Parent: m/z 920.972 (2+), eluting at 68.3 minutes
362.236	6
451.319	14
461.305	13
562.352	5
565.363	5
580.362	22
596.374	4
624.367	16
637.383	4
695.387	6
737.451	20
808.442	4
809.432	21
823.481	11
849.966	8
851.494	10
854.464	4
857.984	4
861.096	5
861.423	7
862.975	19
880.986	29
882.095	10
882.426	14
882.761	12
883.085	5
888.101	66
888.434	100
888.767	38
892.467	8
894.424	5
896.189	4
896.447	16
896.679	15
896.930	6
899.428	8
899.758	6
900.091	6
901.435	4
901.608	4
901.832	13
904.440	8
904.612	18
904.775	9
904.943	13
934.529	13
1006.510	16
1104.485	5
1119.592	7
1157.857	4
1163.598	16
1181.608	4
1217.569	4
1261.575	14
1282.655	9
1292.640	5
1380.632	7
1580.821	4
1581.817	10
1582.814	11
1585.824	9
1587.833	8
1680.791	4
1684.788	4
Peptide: (tmtpro)-GVYINT(ph)NDEK(tmtpro) - high
Calculated mass: 1839.9265 Da | Measured neutral mass: 1839.929 Da | Order not shown by the fragments: none
Ion assignments:
* 362.236 = b1
* 451.319 = y1
* 461.305 = b2
* 562.352 = y2-H2O
* 580.362 = y2
* 596.374 = a3
* 624.367 = b3
* 695.387 = y3
* 737.451 = b4
* 809.432 = y4
* 851.494 = b5
* 892.467 = y5-H3PO4
* 934.529 = b6-H3PO4
* 1006.510 = y6-H3PO4
* 1104.485 = y6
* 1119.592 = y7-H3PO4
* 1163.598 = b8-H3PO4
* 1217.569 = y7
* 1261.575 = b8
* 1282.655 = y8-H3PO4
* 1292.640 = b9-H3PO4
* 1380.632 = y8

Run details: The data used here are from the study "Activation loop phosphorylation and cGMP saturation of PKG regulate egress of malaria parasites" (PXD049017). Sample: Plasmodium falciparum 3D7. Conditions of this sample: strain: 3D7; material: schizonts; treatment: compound 2 for 2 h then washout for 15 min; extract: phosphopeptides (SMOAC TiO2 and Fe-NTA), high pH reversed-phase fraction; tmt mix: PKG-GFP control, pkg T695A and pkg T695E lines (rapamycin treated), 3 biological x 2 technical replicates; fraction: 4. The peptides result from digestion with trypsin. MS2 spectra: CID, acquired on Orbitrap Eclipse.